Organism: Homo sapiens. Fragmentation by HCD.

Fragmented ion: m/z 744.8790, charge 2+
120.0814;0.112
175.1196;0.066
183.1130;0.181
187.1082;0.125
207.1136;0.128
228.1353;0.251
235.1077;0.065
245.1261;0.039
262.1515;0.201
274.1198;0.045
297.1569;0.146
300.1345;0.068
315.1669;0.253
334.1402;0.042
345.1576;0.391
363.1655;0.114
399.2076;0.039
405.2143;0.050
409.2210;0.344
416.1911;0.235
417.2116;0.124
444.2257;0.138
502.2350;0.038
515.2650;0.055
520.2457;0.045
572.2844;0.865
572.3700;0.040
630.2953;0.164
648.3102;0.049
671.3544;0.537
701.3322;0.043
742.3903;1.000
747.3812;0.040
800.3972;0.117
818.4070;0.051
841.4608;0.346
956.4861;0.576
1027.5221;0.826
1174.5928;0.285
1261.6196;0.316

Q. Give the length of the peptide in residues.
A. Residues: 14.

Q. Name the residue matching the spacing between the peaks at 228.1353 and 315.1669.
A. gap=87.0316; residue=serine (S); residue mass=87.0320

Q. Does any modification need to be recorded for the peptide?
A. Modifications to report: none.

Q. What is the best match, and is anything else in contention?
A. {"GAVSFADVAVYFSR": "99%"}

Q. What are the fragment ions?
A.
120.0814	imm. F
175.1196	y1
187.1082	internal VS
207.1136	internal SF-CO
228.1353	b3
235.1077	internal SF
245.1261	y2-NH3
262.1515	y2
297.1569	b4-H2O
315.1669	b4
334.1402	internal FAD
405.2143	internal AVSF
409.2210	y3
444.2257	b5-H2O
515.2650	b6-H2O
572.2844	y4
630.2953	b7-H2O
671.3544	y5
742.3903	y6
800.3972	b9-H2O
818.4070	b9
841.4608	y7
956.4861	y8
1027.5221	y9
1174.5928	y10
1261.6196	y11

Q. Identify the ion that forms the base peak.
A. m/z 742.3903 is assigned as y6, that is, the last 6 residues (AVYFSR), charge 1+.